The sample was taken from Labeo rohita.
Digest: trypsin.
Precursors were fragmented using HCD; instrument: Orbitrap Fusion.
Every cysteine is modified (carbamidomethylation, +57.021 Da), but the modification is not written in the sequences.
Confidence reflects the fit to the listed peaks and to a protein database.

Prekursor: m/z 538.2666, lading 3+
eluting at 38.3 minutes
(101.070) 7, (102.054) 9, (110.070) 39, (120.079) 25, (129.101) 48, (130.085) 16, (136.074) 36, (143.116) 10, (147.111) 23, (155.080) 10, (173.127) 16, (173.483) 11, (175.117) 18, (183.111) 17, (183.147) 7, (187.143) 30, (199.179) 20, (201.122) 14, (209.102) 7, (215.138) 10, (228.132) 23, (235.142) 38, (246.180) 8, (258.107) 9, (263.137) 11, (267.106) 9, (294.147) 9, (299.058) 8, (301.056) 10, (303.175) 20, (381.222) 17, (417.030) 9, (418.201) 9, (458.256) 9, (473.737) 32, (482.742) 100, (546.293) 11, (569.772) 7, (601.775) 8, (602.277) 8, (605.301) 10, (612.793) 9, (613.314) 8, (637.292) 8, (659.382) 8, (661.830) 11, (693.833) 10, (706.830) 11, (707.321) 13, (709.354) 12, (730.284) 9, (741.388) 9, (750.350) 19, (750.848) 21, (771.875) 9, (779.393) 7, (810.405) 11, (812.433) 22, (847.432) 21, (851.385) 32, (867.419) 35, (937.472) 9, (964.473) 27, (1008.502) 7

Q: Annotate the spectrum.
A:
  101.07 imm. Q
  102.05 imm. E
  136.07 imm. Y
  173.13 a2
  175.12 y1
  183.11 b2-H2O
  201.12 b2
  418.20 y3
  612.79 y10++
  659.38 y5
  706.83 y12++
  750.35 y13++
  750.85 y13++ isotope
  937.47 y7
  1008.50 y8

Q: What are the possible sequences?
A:
1. ISSTSEAYDKLQDR 98%

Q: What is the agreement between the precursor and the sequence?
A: The theoretical m/z is 538.2653, which gives an error of +2.4 ppm.

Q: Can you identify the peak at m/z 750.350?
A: Ion y13++ is the peak at m/z 750.350: the last 13 residues (SSTSEAYDKLQDR), charge 2+.

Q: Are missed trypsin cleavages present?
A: Missed sites: 1, after K10.